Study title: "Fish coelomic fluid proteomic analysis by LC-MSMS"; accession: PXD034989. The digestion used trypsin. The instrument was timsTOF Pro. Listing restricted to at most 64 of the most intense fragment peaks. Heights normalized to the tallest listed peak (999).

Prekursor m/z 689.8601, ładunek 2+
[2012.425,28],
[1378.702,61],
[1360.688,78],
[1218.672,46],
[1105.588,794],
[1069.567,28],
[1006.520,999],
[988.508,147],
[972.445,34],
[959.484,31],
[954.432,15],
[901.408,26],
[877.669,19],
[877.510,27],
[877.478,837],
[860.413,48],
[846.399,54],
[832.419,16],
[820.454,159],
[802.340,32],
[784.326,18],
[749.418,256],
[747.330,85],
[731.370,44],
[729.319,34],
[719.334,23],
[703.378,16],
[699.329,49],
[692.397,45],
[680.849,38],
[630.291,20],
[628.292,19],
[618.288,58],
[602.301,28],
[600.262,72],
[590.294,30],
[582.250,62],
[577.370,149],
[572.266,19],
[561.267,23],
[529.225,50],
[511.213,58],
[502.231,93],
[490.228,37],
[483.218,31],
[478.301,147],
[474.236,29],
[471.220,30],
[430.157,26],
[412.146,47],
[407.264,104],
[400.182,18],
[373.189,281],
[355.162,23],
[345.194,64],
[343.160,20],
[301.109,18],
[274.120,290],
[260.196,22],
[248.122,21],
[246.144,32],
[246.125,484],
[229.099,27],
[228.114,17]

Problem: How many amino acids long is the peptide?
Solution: 13 residues in total.

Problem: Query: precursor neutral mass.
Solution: 1377.706 Da, the result of (m/z minus 1.00728) times 2.

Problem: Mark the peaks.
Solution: 260.196: y2; 407.264: y3; 478.301: y4; 577.370: y5; 692.397: y6; 749.418: y7; 820.454: y8; 877.478: y9; 1006.520: y10; 1105.588: y11; 1218.672: y12; 274.120: b2; 373.189: b3; 502.231: b4; 630.291: b6; 802.340: b8; 901.408: b9; 972.445: b10; 988.508: y10-H2O; 784.326: b8-H2O; 954.432: b10-H2O; 246.125: a2; 345.194: a3; 474.236: a4; 680.849: p-H2O++; 1378.702: p; 343.160: internal-AGDV

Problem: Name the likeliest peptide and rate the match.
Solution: C[Carbamidomethyl]LVEGAGDVAFIK
Reliability: 0.99
Not ruled out: none